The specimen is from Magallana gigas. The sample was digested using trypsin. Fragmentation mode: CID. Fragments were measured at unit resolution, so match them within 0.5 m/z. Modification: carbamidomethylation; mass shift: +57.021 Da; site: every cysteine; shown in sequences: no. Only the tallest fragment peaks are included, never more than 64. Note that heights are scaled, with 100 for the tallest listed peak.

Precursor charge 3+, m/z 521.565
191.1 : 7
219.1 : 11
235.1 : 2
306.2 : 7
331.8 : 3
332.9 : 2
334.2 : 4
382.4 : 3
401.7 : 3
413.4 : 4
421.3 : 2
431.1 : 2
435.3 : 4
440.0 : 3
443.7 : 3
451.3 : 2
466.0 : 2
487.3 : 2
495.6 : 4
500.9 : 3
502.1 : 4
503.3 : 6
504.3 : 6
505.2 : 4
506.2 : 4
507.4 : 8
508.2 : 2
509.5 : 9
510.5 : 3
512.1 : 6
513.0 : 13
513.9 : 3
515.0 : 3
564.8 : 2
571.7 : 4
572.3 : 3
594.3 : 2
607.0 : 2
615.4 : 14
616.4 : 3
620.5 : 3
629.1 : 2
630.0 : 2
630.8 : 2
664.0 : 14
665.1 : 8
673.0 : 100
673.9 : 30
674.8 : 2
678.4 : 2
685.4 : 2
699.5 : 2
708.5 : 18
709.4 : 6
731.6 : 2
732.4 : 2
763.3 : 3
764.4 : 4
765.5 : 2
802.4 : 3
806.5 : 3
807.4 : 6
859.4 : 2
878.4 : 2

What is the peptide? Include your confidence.
FADSVKDDYSEMR
How sure: very strong

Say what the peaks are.
y3	435.3
y5	685.4
y10(2+)	615.4
y11(2+)	673.0
y12(2+)	708.5
b2	219.1
b3	334.2
b7	763.3
b7(2+)	382.4
b8	878.4
y4-18	504.3
y11-18(2+)	664.0
a2	191.1